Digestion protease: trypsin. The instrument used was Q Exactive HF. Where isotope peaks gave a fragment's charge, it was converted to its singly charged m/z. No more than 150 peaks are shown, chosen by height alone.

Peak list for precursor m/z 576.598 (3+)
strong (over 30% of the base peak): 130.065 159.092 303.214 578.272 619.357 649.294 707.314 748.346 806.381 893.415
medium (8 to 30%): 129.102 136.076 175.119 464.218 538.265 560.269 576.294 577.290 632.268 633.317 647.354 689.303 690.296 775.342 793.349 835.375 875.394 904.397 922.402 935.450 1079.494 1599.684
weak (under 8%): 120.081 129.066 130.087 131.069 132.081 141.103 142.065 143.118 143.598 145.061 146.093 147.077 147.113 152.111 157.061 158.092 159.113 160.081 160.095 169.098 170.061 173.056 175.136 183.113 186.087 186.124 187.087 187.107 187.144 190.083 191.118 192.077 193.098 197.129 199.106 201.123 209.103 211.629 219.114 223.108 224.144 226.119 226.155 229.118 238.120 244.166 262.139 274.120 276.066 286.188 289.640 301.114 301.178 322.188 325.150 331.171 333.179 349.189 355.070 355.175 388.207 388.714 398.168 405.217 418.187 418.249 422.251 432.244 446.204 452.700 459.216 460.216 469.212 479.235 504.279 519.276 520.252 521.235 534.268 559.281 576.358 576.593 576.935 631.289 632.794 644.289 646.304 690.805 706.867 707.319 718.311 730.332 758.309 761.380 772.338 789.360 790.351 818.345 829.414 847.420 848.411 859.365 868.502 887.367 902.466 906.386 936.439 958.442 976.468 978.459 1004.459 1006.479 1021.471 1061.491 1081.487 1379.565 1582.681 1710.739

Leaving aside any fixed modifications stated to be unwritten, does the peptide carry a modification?
Yes. What should be reported: deamidation on N4 and carbamidomethylation on C11.

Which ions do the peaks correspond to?
707.314 -> y5, 893.415 -> y7, 806.381 -> y6, 303.214 -> y2, 159.092 -> imm. W, 649.294 -> b6, 578.272 -> y4, 175.119 -> y1, 1079.494 -> y8, 689.303 -> y5-H2O, 922.402 -> b8, 904.397 -> b8-H2O, 835.375 -> b7, 464.218 -> b4, 632.268 -> b6-NH3, 1599.684 -> y13, 136.076 -> imm. Y, 632.794 -> y10 2+, 301.114 -> int(N[Deamidated]GQ), 159.113 -> int(SV-CO), 349.189 -> b3, 160.095 -> imm. W M+1, 446.204 -> b4-H2O, 1021.471 -> b9, 521.235 -> b5, 289.640 -> y4 2+, 789.360 -> y6-NH3, 169.098 -> b2-NH3, 631.289 -> b6-H2O, 818.345 -> b7-NH3, 158.092 -> y1-NH3, 143.598 -> y2-NH3 2+, 286.188 -> y2-NH3, 187.107 -> int(SV), 201.123 -> int(VE-CO), 186.124 -> b2, 186.087 -> int(GQ), 152.111 -> y2 2+, 325.150 -> b6 2+, 145.061 -> int(N[Deamidated]G-CO), 276.066 -> int(C[Carbamidomethyl]D), 418.187 -> b7 2+, 1061.491 -> y8-H2O, 452.700 -> b8-H2O 2+, 274.120 -> int(WS), 229.118 -> int(VE), 173.056 -> int(N[Deamidated]G)

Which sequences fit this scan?
1. KGYN[Deamidated]GQWSVEC[Carbamidomethyl]DKR	confident

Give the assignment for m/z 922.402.
mz=922.402; ion=b8; description=the first 8 residues (KGYNGQWS), charge 1+

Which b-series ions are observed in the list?
b2, b3, b4, b5, b6, b7, b8 and b9.